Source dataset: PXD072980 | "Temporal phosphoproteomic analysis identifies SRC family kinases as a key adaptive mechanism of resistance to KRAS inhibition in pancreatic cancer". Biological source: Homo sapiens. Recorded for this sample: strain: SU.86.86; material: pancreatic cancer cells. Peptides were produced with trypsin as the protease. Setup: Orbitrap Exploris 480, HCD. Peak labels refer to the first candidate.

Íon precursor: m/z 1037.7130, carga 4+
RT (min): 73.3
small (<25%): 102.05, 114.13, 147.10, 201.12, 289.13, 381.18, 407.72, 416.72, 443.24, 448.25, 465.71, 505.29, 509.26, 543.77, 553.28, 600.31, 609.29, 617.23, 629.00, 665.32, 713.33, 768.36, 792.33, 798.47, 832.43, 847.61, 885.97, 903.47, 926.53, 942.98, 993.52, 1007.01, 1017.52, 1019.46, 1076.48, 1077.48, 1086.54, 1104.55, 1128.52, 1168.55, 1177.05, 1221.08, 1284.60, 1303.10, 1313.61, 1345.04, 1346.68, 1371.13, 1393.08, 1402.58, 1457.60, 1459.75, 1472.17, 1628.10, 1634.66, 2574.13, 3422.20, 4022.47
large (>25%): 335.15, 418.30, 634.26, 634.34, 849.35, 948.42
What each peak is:
y2 +C[+57.0215]R	335.15
y5 +PSD	634.26
y7 +GT	792.33
y8 +G	849.35
y9 +V	948.42
y10 +A	1019.46
y11 +G	1076.48
y27(2+)	1345.04
b2 +[+304.2071]-AE	505.29
b3 +E	634.34
b5 +PT	832.43
b6 +A	903.47
b8 +GG	1017.52
b9 +S	1104.55
b11 +LE	1346.68
b12 +L	1459.75
b16(2+)	942.98
b17(2+) +Q	1007.01
b19(2+) +PY[+79.9663]	1177.05
b22(2+) +SGA	1284.60
y5-NH3	617.23
y9-H2O(2+)	465.71
y18-NH3	1634.66
y29-NH3(2+)	1457.60
b9-H2O	1086.54
b19-NH3(2+)	1168.55
internal SL	201.12
E immonium	102.05
y11 iso1	1077.48
Top candidate: [+304.2071]-AEEPTAGGSLELPGRDQPY[+79.9663]SGAGDGSGMGAVGGTPSDC[+57.0215]R 0.98
Formula: C160[13C]7H265N48[15N]2O67PS2 | Precursor error: +0.2 ppm | Matched intensity: 61% | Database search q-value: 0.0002 | Protein's organism: Homo sapiens | Precursor neutral mass: 4146.823 Da | Stretches of unproven order: A1-E2, P4-T5, L10-E11, P13-D16, P18-Y19, S20-A22, G23-M28, G33-T34, P35-D37, C38-R39